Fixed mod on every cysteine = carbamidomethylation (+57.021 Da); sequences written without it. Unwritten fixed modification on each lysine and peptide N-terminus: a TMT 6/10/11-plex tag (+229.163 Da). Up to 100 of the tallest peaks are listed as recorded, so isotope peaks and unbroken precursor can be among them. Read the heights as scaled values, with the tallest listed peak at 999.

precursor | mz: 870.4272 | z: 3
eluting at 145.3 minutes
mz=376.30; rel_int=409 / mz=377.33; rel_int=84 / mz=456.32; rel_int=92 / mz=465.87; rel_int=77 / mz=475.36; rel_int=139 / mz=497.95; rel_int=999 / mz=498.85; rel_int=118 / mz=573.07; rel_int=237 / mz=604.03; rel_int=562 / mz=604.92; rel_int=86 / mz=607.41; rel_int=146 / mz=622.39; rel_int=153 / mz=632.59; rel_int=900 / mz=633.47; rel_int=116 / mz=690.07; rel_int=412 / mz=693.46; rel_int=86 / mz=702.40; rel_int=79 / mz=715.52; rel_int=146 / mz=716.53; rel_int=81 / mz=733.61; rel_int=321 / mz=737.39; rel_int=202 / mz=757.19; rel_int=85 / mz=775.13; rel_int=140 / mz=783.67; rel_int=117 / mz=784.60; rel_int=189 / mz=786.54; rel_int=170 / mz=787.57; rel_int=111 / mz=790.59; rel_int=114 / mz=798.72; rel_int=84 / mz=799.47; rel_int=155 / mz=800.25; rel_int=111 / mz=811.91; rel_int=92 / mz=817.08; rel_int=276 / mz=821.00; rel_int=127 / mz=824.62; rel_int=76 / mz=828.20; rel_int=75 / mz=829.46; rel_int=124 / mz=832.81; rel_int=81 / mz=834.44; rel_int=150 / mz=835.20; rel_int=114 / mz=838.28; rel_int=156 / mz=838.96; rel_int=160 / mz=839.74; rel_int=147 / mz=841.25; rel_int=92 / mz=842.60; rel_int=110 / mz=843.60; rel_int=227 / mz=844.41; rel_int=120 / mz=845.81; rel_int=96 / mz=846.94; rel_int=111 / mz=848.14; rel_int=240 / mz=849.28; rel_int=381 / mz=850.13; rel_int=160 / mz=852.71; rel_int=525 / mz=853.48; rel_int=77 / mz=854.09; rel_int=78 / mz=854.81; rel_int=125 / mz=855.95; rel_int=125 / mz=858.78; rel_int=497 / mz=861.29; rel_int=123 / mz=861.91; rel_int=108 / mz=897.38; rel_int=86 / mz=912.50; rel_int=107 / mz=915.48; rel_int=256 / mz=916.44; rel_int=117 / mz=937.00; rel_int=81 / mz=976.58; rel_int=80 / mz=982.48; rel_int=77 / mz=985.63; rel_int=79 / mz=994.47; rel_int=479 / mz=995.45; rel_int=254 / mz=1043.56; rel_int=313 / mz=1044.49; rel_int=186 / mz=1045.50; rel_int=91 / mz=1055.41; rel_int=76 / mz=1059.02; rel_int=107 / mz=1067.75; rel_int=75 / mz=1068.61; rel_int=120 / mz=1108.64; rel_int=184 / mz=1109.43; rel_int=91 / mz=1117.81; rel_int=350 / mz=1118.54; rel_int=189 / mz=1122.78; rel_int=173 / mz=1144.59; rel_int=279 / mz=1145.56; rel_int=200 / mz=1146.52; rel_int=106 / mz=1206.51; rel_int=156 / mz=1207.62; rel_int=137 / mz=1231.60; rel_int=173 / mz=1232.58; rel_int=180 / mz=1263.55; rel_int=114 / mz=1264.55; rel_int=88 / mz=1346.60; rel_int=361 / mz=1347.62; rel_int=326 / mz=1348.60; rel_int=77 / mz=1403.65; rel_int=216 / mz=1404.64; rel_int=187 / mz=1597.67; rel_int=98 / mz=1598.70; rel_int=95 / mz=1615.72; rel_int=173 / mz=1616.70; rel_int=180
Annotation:
376.30	y1
377.33	y1 M+1
456.32	b2
475.36	y2
497.95	y6^2
604.03	y8^2
607.41	b9-H2O^2
622.39	y3
632.59	y9^2
690.07	y10^2
693.46	b11-H2O^2
702.40	b11^2
715.52	b4
716.53	b4 M+1
733.61	y11^2
737.39	y4
786.54	b5
787.57	b5 M+1
799.47	b13-H2O^2
848.14	y13^2 or b14-H2O^2
897.38	y5
912.50	y14^2
915.48	b6
916.44	b6 M+1
937.00	b15^2
985.63	b16-H2O^2
994.47	y6
995.45	y6 M+1
1043.56	b7
1044.49	b7 M+1
1059.02	b17-H2O^2
1067.75	b17^2
1108.64	b18-H2O^2
1117.81	b18^2
1144.59	b8
1145.56	b8 M+1
1206.51	y8
1207.62	y8 M+1
1231.60	b9
1263.55	y9
1264.55	y9 M+1
1346.60	b10
1347.62	b10 M+1
1403.65	b11
1404.64	b11 M+1
1615.72	b13
1616.70	b13 M+1
Best match: LLMQAEQTSDGPDPCDM(ox)VK (confidence 99%)
Elemental formula: C103[13C]8H183N25[15N]2O38S3
Calculated monoisotopic mass: 2608.2589 Da
Mass error: +0.4 ppm
Bonds covered: 15 of 18
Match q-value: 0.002
Source protein: Voltage-dependent calcium channel subunit alpha-2/delta-1 (Cacna2d1, O08532)
Measured neutral mass: 2608.260 Da

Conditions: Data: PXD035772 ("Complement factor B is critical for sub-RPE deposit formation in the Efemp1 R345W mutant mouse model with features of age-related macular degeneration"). This one is from Mus musculus. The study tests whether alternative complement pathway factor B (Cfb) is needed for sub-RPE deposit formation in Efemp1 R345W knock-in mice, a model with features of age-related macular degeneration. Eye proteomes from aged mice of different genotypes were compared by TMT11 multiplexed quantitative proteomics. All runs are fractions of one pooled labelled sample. The digesting enzyme was trypsin. Run on Orbitrap Fusion Lumos, fragmented with CID. Fragment tolerance: 0.5 m/z.